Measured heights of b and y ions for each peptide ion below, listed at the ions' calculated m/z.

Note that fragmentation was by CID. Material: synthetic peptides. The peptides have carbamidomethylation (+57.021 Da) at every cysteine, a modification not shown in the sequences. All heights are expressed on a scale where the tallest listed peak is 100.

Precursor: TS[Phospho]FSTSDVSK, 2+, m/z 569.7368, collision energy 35
mass=234.145 h=27 assignment=y2
mass=269.053 h=22 assignment=b2
mass=318.664 h=5 assignment=y6^2
mass=333.213 h=23 assignment=y3
mass=362.180 h=3 assignment=y7^2
mass=416.122 h=14 assignment=b3
mass=435.714 h=20 assignment=y8^2
mass=448.240 h=26 assignment=y4
mass=503.154 h=81 assignment=b4
mass=519.213 h=11 assignment=y9^2
mass=535.272 h=41 assignment=y5
mass=604.201 h=2 assignment=b5
mass=636.320 h=56 assignment=y6
mass=691.233 h=7 assignment=b6
mass=723.352 h=100 assignment=y7
mass=806.260 h=10 assignment=b7
mass=870.420 h=65 assignment=y8
mass=905.329 h=4 assignment=b8
mass=992.361 h=7 assignment=b9
mass=1037.419 h=2 assignment=y9

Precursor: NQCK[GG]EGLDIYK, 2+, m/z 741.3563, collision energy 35
mass=243.109 h=18 assignment=b2
mass=310.176 h=45 assignment=y2
mass=326.189 h=2 assignment=y5^2
mass=387.664 h=2 assignment=b5^2
mass=403.139 h=21 assignment=b3
mass=416.174 h=1 assignment=b6^2
mass=423.260 h=35 assignment=y3
mass=530.230 h=4 assignment=b8^2
mass=538.287 h=71 assignment=y4
mass=540.290 h=5 assignment=y8^2
mass=586.772 h=3 assignment=b9^2
mass=620.306 h=66 assignment=y9^2
mass=645.277 h=27 assignment=b4
mass=651.371 h=18 assignment=y5
mass=668.304 h=7 assignment=b10^2
mass=684.335 h=100 assignment=y10^2
mass=708.393 h=95 assignment=y6
mass=774.320 h=21 assignment=b5
mass=831.341 h=5 assignment=b6
mass=837.435 h=77 assignment=y7
mass=944.425 h=27 assignment=b7
mass=1059.452 h=24 assignment=b8
mass=1079.573 h=42 assignment=y8
mass=1172.536 h=35 assignment=b9
mass=1239.604 h=74 assignment=y9
mass=1335.600 h=20 assignment=b10

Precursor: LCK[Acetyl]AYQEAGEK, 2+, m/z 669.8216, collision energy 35
mass=274.122 h=19 assignment=b2
mass=276.155 h=1 assignment=y2
mass=331.161 h=3 assignment=y6^2
mass=333.177 h=12 assignment=y3
mass=404.214 h=15 assignment=y4
mass=444.228 h=35 assignment=b3
mass=515.265 h=23 assignment=b4
mass=533.257 h=40 assignment=y5
mass=613.280 h=65 assignment=y10^2
mass=661.315 h=41 assignment=y6
mass=678.328 h=5 assignment=b5
mass=806.387 h=8 assignment=b6
mass=824.378 h=70 assignment=y7
mass=895.416 h=95 assignment=y8
mass=935.429 h=7 assignment=b7
mass=1006.466 h=10 assignment=b8
mass=1063.488 h=2 assignment=b9
mass=1065.521 h=100 assignment=y9
mass=1192.530 h=8 assignment=b10
mass=1225.552 h=1 assignment=y10

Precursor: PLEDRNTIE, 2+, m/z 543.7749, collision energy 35
mass=211.144 h=16 assignment=b2
mass=261.145 h=11 assignment=y2
mass=340.187 h=12 assignment=b3
mass=362.192 h=1 assignment=y3
mass=363.182 h=7 assignment=b6^2
mass=413.706 h=100 assignment=b7^2
mass=438.707 h=3 assignment=y7^2
mass=455.214 h=12 assignment=b4
mass=470.248 h=43 assignment=b8^2
mass=476.235 h=3 assignment=y4
mass=495.249 h=3 assignment=y8^2
mass=611.315 h=6 assignment=b5
mass=632.336 h=11 assignment=y5
mass=725.358 h=6 assignment=b6
mass=747.363 h=17 assignment=y6
mass=826.405 h=44 assignment=b7
mass=876.406 h=65 assignment=y7
mass=939.489 h=27 assignment=b8
mass=989.490 h=12 assignment=y8

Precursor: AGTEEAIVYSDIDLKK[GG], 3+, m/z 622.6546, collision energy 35
mass=230.114 h=4 assignment=b3
mass=251.671 h=11 assignment=y3^2
mass=261.156 h=31 assignment=y1
mass=309.184 h=2 assignment=y4^2
mass=359.156 h=4 assignment=b4
mass=365.727 h=29 assignment=y5^2
mass=389.251 h=31 assignment=y2
mass=423.240 h=4 assignment=y6^2
mass=466.756 h=27 assignment=y7^2
mass=488.199 h=52 assignment=b5
mass=502.335 h=65 assignment=y3
mass=548.288 h=63 assignment=y8^2
mass=559.236 h=44 assignment=b6
mass=597.822 h=100 assignment=y9^2
mass=617.362 h=14 assignment=y4
mass=654.364 h=47 assignment=y10^2
mass=672.320 h=30 assignment=b7
mass=689.882 h=46 assignment=y11^2
mass=730.446 h=46 assignment=y5
mass=754.404 h=71 assignment=y12^2
mass=771.388 h=20 assignment=b8
mass=803.404 h=38 assignment=b15^2
mass=818.925 h=34 assignment=y13^2
mass=845.473 h=23 assignment=y6
mass=869.449 h=32 assignment=y14^2
mass=897.960 h=10 assignment=y15^2
mass=932.505 h=25 assignment=y7
mass=934.452 h=10 assignment=b9
mass=1021.484 h=2 assignment=b10
mass=1095.568 h=7 assignment=y8
mass=1136.511 h=8 assignment=b11
mass=1194.636 h=1 assignment=y9
mass=1364.622 h=2 assignment=b13
mass=1477.706 h=1 assignment=b14

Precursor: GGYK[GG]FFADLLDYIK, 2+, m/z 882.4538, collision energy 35
mass=260.197 h=3 assignment=y2
mass=278.114 h=2 assignment=b3
mass=423.260 h=26 assignment=y3
mass=520.251 h=43 assignment=b4
mass=538.287 h=37 assignment=y4
mass=622.832 h=1 assignment=y10^2
mass=651.371 h=22 assignment=y5
mass=667.320 h=50 assignment=b5
mass=743.901 h=33 assignment=y11^2
mass=752.859 h=3 assignment=b12^2
mass=764.455 h=30 assignment=y6
mass=809.401 h=2 assignment=b13^2
mass=814.388 h=37 assignment=b6
mass=825.432 h=41 assignment=y12^2
mass=853.943 h=5 assignment=y13^2
mass=950.519 h=56 assignment=y8
mass=1000.452 h=17 assignment=b8
mass=1097.588 h=86 assignment=y9
mass=1113.536 h=14 assignment=b9
mass=1226.620 h=25 assignment=b10
mass=1244.656 h=100 assignment=y10
mass=1341.647 h=23 assignment=b11
mass=1486.794 h=2 assignment=y11
mass=1504.711 h=10 assignment=b12
mass=1617.795 h=13 assignment=b13

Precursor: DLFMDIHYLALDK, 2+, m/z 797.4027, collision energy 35
mass=229.118 h=2 assignment=b2
mass=262.140 h=10 assignment=y2
mass=375.224 h=8 assignment=y3
mass=376.187 h=19 assignment=b3
mass=430.237 h=3 assignment=y7^2
mass=446.261 h=19 assignment=y4
mass=486.779 h=4 assignment=y8^2
mass=507.227 h=7 assignment=b4
mass=544.293 h=8 assignment=y9^2
mass=559.345 h=14 assignment=y5
mass=609.813 h=28 assignment=y10^2
mass=622.254 h=14 assignment=b5
mass=666.836 h=3 assignment=b11^2
mass=683.347 h=100 assignment=y11^2
mass=722.408 h=38 assignment=y6
mass=735.338 h=11 assignment=b6
mass=739.889 h=38 assignment=y12^2
mass=859.467 h=60 assignment=y7
mass=872.397 h=20 assignment=b7
mass=972.551 h=40 assignment=y8
mass=1035.460 h=21 assignment=b8
mass=1087.578 h=62 assignment=y9
mass=1148.544 h=25 assignment=b9
mass=1218.619 h=47 assignment=y10
mass=1219.582 h=40 assignment=b10
mass=1332.666 h=20 assignment=b11
mass=1365.687 h=17 assignment=y11
mass=1447.693 h=19 assignment=b12